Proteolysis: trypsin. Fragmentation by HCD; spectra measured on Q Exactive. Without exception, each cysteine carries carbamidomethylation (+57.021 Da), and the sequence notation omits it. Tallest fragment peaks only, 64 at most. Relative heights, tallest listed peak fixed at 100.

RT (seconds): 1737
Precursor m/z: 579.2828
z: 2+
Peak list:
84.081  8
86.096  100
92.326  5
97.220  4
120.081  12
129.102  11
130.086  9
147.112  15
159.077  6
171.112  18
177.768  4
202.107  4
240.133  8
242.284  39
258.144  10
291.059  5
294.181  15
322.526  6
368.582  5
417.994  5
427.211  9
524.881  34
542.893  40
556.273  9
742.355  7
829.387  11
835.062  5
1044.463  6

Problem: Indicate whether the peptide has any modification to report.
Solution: None to report.

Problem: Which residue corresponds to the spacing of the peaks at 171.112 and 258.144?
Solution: Observed 87.032, residue mass 87.032, matched to serine (S).

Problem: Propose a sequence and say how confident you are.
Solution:
#1 LGSASWFDFK (prob. 99%)

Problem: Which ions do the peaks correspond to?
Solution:
84.081,K-NH3 immonium
86.096,L/I immonium
120.081,F immonium
129.102,y1-H2O
130.086,y1-NH3
147.112,y1
159.077,SA internal
171.112,b2
240.133,b3-H2O
258.144,b3
294.181,y2
556.273,y4
742.355,y5
829.387,y6